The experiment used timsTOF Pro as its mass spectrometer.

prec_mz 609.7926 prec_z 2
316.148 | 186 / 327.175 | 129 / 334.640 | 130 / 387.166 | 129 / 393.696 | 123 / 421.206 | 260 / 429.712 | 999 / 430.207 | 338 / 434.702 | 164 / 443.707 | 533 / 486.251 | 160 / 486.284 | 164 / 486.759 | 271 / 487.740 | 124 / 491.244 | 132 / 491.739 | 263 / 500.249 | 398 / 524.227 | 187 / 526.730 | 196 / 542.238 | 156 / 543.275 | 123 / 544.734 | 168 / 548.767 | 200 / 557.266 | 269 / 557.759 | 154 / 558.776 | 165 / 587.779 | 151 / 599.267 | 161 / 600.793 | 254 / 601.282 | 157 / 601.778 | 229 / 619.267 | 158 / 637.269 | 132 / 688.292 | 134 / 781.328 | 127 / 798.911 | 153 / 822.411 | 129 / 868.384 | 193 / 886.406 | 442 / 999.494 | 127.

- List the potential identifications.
  * HM[Oxidation]KEGSSIINS - 98%

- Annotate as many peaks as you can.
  [(542.238, "b4+"), (387.166, "b7++"), (886.406, "b8+"), (443.707, "b8++"), (999.494, "b9+"), (500.249, "b9++"), (557.266, "b10++"), (316.148, "y3-NH3+"), (524.227, "b4-H2O+"), (334.640, "b6-H2O++"), (822.411, "b8-CH4SO+"), (434.702, "b8-H2O++"), (491.244, "b9-H2O++"), (491.739, "b9-NH3++"), (601.282, "precursor-NH3++"), (601.778, "precursor-NH3++ iso1")]

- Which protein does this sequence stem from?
  NADPH-dependent aldehyde reductase 1, chloroplastic-like (LOC101505375, A0A1S2YP40, Cicer arietinum), residues 172 to 182; it is shared, with other genes numbering 1.

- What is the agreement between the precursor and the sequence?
  Calculated m/z 609.7928 implies an error of -0.3 ppm.

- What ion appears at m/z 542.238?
  The annotation at m/z 542.238 is b4+, which stands for the first 4 residues (HMKE), charge 1+.